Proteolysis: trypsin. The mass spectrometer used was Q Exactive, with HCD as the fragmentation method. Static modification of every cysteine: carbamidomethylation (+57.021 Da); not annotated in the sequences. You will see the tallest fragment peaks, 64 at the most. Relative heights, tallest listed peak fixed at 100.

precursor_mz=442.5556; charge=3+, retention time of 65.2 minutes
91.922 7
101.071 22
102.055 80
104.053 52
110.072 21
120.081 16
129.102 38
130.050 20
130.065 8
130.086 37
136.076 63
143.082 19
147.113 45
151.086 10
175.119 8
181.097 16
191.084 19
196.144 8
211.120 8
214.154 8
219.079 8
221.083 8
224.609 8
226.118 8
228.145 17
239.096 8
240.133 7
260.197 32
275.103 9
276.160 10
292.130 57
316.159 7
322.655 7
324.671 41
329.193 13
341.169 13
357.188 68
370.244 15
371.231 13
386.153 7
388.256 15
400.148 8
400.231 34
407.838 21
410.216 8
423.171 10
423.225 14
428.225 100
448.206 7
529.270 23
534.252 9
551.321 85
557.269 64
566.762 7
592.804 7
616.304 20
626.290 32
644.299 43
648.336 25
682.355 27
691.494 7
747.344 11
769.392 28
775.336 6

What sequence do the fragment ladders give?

A neutral mass of 1324.645 Da follows from the precursor at m/z 442.5556 with charge 3+.

y series, C-terminal end first, starting from the mass of water plus a proton (19.018):
y1 147.113: +128.095 = K
y2 260.197: +113.084 = L/I
y3 388.256: +128.059 = Q
y4 551.321: +163.065 = Y
y5 682.355: +131.034 = M
y6 769.392: +87.037 = S
Between the last y ion and the whole peptide (MH+): 556.26 = a stretch that the mass alone does not identify

In the b series, reading runs from the N-terminus and begins at a proton (1.007):
b2 228.145: +227.138 = a gap, perhaps A + R, or L/I + N, or Q + V
b3 357.188: +129.043 = E
b4 428.225: +71.037 = A
b5 557.269: +129.044 = E
b6 644.299: +87.030 = S
b7 775.336: +131.037 = M

From these steps alone: {227.138}EAESMYQLK. Each L may be isoleucine.

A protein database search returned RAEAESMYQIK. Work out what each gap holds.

227.138: RA, 227.138 by calculation
Calculated mass 1324.645 Da; observed 1324.645 Da.

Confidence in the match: 99%
Fragment ions:
* 428.225 = b4
* 551.321 = y4
* 102.055 = Imm-E
* 357.188 = b3
* 557.269 = b5
* 136.076 = Imm-Y
* 292.130 = int. YQ
* 104.053 = Imm-M
* 147.113 = y1
* 644.299 = b6
* 129.102 = y1-H2O
* 130.086 = y1-NH3
* 400.231 = a4
* 626.290 = b6-H2O
* 260.197 = y2
* 769.392 = y6
* 682.355 = y5
* 529.270 = a5
* 101.071 = Imm-Q
* 616.304 = a6
* 191.084 = int. SM-CO
* 228.145 = b2
* 370.244 = y3-H2O
* 388.256 = y3
* 371.231 = y3-NH3
* 329.193 = a3
* 747.344 = a7
* 276.160 = y4++
* 423.171 = int. MYQ
* 219.079 = int. SM
* 211.120 = b2-NH3
* 410.216 = b4-H2O
* 322.655 = b6++
* 775.336 = b7